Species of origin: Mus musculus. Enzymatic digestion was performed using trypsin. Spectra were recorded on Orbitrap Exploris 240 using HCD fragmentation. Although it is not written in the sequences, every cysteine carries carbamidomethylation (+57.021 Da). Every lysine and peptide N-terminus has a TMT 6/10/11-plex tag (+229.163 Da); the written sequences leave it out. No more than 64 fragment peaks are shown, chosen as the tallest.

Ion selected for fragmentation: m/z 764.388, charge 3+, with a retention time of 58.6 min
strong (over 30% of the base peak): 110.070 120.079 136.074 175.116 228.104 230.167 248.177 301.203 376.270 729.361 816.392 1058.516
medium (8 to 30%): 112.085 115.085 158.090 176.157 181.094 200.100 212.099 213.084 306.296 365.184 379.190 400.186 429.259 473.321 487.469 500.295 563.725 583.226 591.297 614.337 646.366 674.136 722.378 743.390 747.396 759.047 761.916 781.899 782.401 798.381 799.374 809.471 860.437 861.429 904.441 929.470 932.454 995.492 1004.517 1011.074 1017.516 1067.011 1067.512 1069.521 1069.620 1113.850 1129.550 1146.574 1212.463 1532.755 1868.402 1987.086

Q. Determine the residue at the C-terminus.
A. Arginine, written R.

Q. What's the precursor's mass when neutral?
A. With 1.00728 as the proton mass, (m/z − 1.00728) × 3 = 2290.142 Da.

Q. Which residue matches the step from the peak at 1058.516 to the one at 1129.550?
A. For a gap of 71.034, the match is alanine (A), with residue mass 71.037.

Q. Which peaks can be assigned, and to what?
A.
175.116: y1
747.396: y6
781.899: y14 2+
301.203: b1
429.259: b2
614.337: b4
729.361: b5
816.392: b6
929.470: b7
1058.516: b8
1129.550: b9
158.090: y1-NH3
904.441: y8-NH3
1017.516: y9-NH3
798.381: b6-H2O
112.085: imm. R-NH3
230.167: cleaved tag
782.401: y14 2+ 13C

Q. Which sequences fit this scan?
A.
1. AQGQDSLEAQLSSLESSRR | 99%

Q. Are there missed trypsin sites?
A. The count is 1, after R18.

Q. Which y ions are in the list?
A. y1, y6 and y14.